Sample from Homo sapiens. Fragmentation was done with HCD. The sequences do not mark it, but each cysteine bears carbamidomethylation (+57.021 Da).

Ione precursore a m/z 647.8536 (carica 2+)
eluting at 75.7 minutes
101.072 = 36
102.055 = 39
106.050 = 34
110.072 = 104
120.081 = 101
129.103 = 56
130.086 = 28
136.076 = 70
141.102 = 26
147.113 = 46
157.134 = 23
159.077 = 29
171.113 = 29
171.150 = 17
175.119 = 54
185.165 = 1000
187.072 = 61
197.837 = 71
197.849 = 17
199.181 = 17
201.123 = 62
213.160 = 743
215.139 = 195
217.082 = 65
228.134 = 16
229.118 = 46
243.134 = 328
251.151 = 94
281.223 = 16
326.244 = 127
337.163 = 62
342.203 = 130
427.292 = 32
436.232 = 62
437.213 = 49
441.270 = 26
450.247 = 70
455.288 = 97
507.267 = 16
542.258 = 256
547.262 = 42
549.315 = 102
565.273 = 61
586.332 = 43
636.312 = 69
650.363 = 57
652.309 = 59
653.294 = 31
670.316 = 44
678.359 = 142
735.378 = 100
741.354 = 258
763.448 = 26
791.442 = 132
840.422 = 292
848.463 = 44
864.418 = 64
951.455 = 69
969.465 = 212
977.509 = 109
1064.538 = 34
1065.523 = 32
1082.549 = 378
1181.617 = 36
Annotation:
185.17: a2
213.16: b2
1082.55: y10
243.13: internal LE
840.42: y8
741.35: y7
542.26: y5
969.47: y9
215.14: internal LE-CO
342.20: internal VLE
326.24: b3
110.07: immonium H
455.29: b4
251.15: internal HL
450.25: internal AQHL
951.46: y9-H2O
217.08: y2-H2O
337.16: internal AQH
436.23: internal VAQH
201.12: internal EV-CO
187.07: internal GE
652.31: y6-H2O
437.21: internal HLGE
229.12: internal EV
670.32: y6
586.33: b11-H2O++
102.06: immonium E
1181.62: y11
101.07: immonium Q
1064.54: y10-H2O
106.05: y1
427.29: a4
1065.52: y10-NH3
653.29: y6-NH3
159.08: internal GE-CO
171.11: internal VA
441.27: internal VLEV
Best candidate: LVLEVAQHLGES
Confidence: secure
Modifications: none | Intensity explained: 78% | Cleavages seen: 8 of 11 | Organism: Homo sapiens | Neutral mass: 1293.693 Da | Order not fixed by the main ion series: H8-E11